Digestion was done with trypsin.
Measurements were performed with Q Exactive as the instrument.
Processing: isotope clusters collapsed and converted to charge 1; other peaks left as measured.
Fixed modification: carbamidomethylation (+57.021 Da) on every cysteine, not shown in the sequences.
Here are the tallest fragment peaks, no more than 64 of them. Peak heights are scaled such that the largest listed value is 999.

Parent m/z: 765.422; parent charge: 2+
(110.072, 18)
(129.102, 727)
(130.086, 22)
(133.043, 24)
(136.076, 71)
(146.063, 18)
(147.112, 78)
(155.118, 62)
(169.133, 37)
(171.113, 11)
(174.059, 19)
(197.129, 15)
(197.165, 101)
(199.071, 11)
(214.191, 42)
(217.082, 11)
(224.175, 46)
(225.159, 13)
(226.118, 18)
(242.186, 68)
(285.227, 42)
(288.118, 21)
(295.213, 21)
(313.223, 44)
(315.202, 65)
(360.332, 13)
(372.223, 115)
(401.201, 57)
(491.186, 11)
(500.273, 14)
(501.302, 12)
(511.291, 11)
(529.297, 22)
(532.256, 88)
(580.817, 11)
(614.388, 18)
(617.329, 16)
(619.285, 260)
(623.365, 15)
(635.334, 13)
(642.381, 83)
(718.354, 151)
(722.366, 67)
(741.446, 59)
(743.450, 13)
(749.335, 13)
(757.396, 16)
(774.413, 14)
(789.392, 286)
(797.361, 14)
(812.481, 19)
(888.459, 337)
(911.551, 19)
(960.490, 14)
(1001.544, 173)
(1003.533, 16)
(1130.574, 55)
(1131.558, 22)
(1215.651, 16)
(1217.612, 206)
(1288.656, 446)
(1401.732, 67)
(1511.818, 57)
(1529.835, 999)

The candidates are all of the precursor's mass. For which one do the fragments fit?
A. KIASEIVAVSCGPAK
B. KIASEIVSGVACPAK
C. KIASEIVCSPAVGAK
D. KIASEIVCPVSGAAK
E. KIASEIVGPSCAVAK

Candidate A: KIASEIVAVSCGPAK. Matched ions (b and y): 21 for A, 15 for B, 13 for C, 13 for D and 13 for E.

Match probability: 0.99
Fragment ions: 1529.84 parent | 129.10 y(1)-H2O | 1288.66 y(13) | 888.46 y(9) | 789.39 y(8) | 619.29 y(6) | 1217.61 y(12) | 1001.54 y(10) | 718.35 y(7) | 372.22 y(4) | 532.26 y(5) | 642.38 b(6) | 147.11 y(1) | 242.19 b(2) | 1401.73 y(14) | 315.20 y(3) | 741.45 b(7) | 401.20 internal IASE | 1130.57 y(11) | 224.18 b(2)-H2O | 313.22 b(3) | 214.19 a(2) | 285.23 a(3) | 133.04 immonium C(cam) | 529.30 b(5) | 130.09 y(1)-NH3 | 295.21 b(3)-H2O | 288.12 internal ASE | 911.55 b(9) | 812.48 b(8) | 226.12 internal GPA | 614.39 a(6) | 1215.65 b(12) | 225.16 b(2)-NH3 | 501.30 a(5) | 217.08 internal SE | 199.07 internal SE-H2O | 171.11 internal VA | 511.29 b(5)-H2O